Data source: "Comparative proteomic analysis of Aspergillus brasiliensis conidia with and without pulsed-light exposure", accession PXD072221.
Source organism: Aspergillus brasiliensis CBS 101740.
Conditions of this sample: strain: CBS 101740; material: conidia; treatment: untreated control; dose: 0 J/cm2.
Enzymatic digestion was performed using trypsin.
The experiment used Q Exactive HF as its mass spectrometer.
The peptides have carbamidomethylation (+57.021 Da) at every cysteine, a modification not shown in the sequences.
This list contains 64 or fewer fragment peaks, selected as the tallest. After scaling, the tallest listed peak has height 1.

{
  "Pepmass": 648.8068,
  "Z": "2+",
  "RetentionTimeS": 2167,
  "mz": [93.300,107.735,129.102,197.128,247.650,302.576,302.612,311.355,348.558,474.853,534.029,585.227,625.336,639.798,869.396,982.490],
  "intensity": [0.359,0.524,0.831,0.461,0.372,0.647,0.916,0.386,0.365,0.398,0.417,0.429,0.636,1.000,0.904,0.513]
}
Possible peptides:
#1 QGEIDESLYSR (confidence 90%)
Chemical formula: C54H85N15O22
Monoisotopic mass: 1295.5994 Da
Precursor mass error: -0.2 ppm
Intensity explained: 33%
Bond coverage: 3 of 10
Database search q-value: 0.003
Source protein: Glutathione S-transferase omega-like 2 (ASPBRDRAFT_59296, A0A1L9U5A7)
Position in protein: 15-25
What each peak is: y5 = 625.336, y7 = 869.396, y8 = 982.490, precursor-H2O++ = 639.798